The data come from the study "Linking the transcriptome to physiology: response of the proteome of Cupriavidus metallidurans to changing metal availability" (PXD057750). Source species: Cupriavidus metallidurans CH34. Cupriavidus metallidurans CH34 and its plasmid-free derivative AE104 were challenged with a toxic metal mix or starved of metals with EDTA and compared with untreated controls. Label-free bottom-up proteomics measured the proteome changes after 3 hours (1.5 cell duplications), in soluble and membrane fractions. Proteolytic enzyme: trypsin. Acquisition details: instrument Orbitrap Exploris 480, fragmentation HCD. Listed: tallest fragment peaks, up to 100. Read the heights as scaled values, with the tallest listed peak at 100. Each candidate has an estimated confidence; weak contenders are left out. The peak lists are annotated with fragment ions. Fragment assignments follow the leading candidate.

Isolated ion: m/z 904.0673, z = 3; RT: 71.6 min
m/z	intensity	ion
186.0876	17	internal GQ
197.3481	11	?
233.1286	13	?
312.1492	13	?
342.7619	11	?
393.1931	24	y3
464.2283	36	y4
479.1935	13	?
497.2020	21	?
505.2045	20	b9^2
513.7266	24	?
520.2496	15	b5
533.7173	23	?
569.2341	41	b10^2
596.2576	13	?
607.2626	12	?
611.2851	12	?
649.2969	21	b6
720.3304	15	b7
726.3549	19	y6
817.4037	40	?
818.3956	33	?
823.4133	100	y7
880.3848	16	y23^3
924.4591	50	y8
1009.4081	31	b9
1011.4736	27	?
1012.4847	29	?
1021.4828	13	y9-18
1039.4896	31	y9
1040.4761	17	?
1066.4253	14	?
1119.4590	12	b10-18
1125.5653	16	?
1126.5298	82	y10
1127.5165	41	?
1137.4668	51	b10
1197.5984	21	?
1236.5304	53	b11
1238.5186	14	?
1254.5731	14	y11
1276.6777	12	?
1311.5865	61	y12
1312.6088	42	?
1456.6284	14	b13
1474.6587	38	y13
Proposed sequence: APDVHEAC[Carbamidomethyl]EQVYGQSDTPYVASMR
Confidence: 99%
PTMs: carbamidomethylation on C8; Formula: C114H172N32O41S2; Theoretical neutral mass: 2709.1799 Da; Precursor mass error: +0.1 ppm; Matched intensity: 62%; Bond coverage: 16 of 23; Protein: Methylase of polypeptide chain release factors (hemK1, Q1LJI4); Residues the ladder does not order: P2-H5, C8-E9, Y19-V20, S22-R24